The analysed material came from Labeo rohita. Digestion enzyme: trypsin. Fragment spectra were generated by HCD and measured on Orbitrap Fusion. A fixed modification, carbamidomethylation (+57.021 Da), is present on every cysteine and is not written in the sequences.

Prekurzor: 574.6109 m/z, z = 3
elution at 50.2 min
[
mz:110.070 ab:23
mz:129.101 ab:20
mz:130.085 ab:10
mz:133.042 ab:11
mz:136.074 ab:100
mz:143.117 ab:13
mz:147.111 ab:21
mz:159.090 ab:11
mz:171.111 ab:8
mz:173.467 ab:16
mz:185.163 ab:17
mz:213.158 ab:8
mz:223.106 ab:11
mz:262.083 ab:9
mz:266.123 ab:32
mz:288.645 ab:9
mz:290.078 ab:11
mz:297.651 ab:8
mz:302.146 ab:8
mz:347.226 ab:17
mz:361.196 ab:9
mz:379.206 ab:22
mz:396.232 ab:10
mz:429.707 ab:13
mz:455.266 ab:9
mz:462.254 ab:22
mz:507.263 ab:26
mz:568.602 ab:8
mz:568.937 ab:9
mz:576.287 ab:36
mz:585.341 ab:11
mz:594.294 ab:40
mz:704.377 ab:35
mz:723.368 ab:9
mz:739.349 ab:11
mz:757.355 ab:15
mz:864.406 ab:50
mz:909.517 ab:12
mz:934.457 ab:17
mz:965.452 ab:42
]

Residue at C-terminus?
K, that is, lysine.

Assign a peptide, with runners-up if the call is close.
* HQIQSYTCEIDSLK (high)

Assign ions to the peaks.
147.111	y1+
347.226	y3+
462.254	y4+
704.377	y6+
864.406	y7+
965.452	y8+
266.123	b2+
379.206	b3+
507.263	b4+
594.294	b5+
297.651	b5++
757.355	b6+
429.707	b7++
129.101	y1-H2O+
130.085	y1-NH3+
361.196	b3-H2O+
576.287	b5-H2O+
288.645	b5-H2O++
739.349	b6-H2O+
568.602	p-H2O+++
262.083	int. TC
290.078	int. CE
110.070	H immonium
133.042	C(cam) immonium
136.074	Y immonium
568.937	p-H2O+++ isotope

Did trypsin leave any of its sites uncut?
None were missed.